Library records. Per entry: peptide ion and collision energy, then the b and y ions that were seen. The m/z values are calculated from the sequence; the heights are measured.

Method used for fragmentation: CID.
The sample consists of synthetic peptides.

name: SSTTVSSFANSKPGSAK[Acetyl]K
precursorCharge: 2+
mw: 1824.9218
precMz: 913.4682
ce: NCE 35
mz_values: [317.218,388.255,475.287,476.235,532.309,563.267,588.822,599.291,629.362,632.338,650.299,675.854,719.844,725.388,757.457,775.912,797.368,826.436,844.489,868.405,958.532,982.448,1029.569,1069.480,1176.637,1197.575,1263.669,1294.627,1350.701,1351.649,1438.681,1449.770,1509.718,1550.817,1651.865,1679.823]
intensity_values: [5,3,2,2,3,4,2,1,100,3,1,17,2,15,20,9,3,10,29,7,26,4,33,11,21,11,24,2,52,29,1,5,3,1,1,4]
annotation: ["y2","y3","y4","b5","y5","b6","y11^2+","b12^2+","y6","y12^2+","b7","y13^2+","b15^2+","y14^2+","y7","y15^2+","b8","y16^2+","y8","b9","y9","b10","y10","b11","y11","b12","y12","b13","y13","b14","b15","y14","b16","y15","y16","b17"]

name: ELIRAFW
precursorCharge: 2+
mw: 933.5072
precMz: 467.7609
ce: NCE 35
mz_values: [205.097,243.134,352.166,423.203,579.304,583.356,692.388,730.425]
intensity_values: [100,5,21,14,21,5,12,16]
annotation: ["y1","b2","y2","y3","y4","b5","y5","b6"]

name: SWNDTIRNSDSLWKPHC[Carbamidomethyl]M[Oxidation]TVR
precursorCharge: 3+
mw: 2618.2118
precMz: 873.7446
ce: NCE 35
mz_values: [410.184,458.710,522.758,615.797,682.301,695.323,715.855,717.320,773.369,788.363,816.885,819.360,852.410,900.937,916.413,969.466,987.464,1044.508,1173.523,1189.523,1223.057,1276.555,1389.639,1575.719,1703.814]
intensity_values: [1,4,3,1,2,1,14,1,1,4,1,2,100,1,33,2,1,4,2,15,3,2,11,10,2]
annotation: ["y6^2+","y7^2+","y8^2+","y9^2+","y5","b12^2+","y11^2+","b6","y12^2+","b13^2+","y13^2+","y6","b14^2+","b15^2+","y7","b16^2+","b8","y8","b19^2+","b10","b20^2+","b11","b12","b13","b14"]

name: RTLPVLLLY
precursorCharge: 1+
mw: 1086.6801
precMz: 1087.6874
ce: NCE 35
mz_values: [371.240,521.333,567.361,620.402,680.445,717.455,793.529,830.539,906.614,931.586]
intensity_values: [4,1,9,1,13,7,39,6,100,1]
annotation: ["b3","y4","b5","y5","b6","y6","b7","y7","b8","y8"]

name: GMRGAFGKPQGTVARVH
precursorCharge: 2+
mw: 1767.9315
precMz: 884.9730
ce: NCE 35
mz_values: [345.170,473.229,482.283,482.770,575.328,581.352,620.297,644.335,677.319,682.399,712.891,739.421,757.904,790.942,805.414,807.438,856.462,867.480,964.532,1030.525,1092.627,1149.649,1287.663,1296.717,1358.700,1424.776]
intensity_values: [11,4,2,2,4,2,7,7,9,4,4,7,100,11,35,87,4,70,50,7,9,9,9,4,2,17]
annotation: ["b3","b5","y4","y9^2+","y11^2+","y5","b6","b13^2+","b7","y6","y14^2+","y7","b15^2+","y15^2+","b8","b16^2+","y16^2+","y8","y9","b10","y10","y11","b13","y12","b14","y14"]

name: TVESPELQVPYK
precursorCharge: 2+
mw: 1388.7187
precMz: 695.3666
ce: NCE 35
mz_values: [201.123,310.176,330.166,407.229,417.198,487.271,506.297,514.251,530.787,595.309,634.356,643.293,644.843,747.440,756.377,876.483,884.436,973.535,983.504,1060.567,1080.557,1189.610,1243.620]
intensity_values: [8,4,12,100,23,33,37,1,11,46,16,3,3,9,6,4,15,93,59,58,1,66,4]
annotation: ["b2","y2","b3","y3","b4","y8^2+","y4","b5","y9^2+","y10^2+","y5","b6","y11^2+","y6","b7","y7","b8","y8","b9","y9","b10","y10","b11"]

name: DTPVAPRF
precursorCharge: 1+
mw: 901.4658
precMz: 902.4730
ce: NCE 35
mz_values: [419.240,686.398,737.394,787.446]
intensity_values: [1,5,3,100]
annotation: ["y3","y6","b7","y7"]

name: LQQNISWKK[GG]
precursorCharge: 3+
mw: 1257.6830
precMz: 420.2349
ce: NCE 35
mz_values: [131.081,242.150,261.156,288.169,331.685,370.208,388.227,389.251,445.248,484.251,499.775,509.277,573.307,575.330,597.336,662.362,684.367]
intensity_values: [3,20,12,9,37,8,8,36,4,55,14,69,100,73,30,74,6]
annotation: ["y1^2+","b2","y1","y3^2+","y4^2+","b3","y5^2+","y2","y6^2+","b4","b8^2+","y7^2+","y8^2+","y3","b5","y4","b6"]

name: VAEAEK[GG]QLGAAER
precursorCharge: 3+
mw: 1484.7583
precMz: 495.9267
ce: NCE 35
mz_values: [171.113,175.119,300.155,304.162,308.674,371.193,372.704,375.199,435.719,446.236,500.235,503.257,520.772,556.291,558.294,593.812,616.341,658.334,693.852,742.373,744.400,870.432]
intensity_values: [10,1,6,2,6,9,3,9,7,11,3,54,5,3,6,32,16,100,19,3,2,5]
annotation: ["b2","y1","b3","y2","y6^2+","b4","y7^2+","y3","b7^2+","y4","b5","y5","b9^2+","b10^2+","y9^2+","y10^2+","y6","y11^2+","y12^2+","b6","y7","b7"]

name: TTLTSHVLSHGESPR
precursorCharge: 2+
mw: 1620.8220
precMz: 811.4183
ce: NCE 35
mz_values: [272.172,359.204,385.183,427.243,488.246,491.259,504.266,545.268,559.789,603.305,632.320,641.325,653.829,675.836,682.327,710.371,740.394,760.894,769.359,853.478,882.443,940.510,981.511,1077.569,1118.570,1134.590,1205.602,1263.633,1306.650,1350.665,1419.734]
intensity_values: [6,25,3,3,8,6,4,44,9,36,3,27,40,1,45,35,61,7,65,32,100,6,63,12,30,7,21,25,11,4,2]
annotation: ["y2","y3","y7^2+","b8^2+","y4","y9^2+","b5","y5","y10^2+","y11^2+","b12^2+","b6","y12^2+","b13^2+","y6","y13^2+","b7","y14^2+","y7","b8","y8","b9","y9","b10","y10","b11","y11","b12","y12","b13","y13"]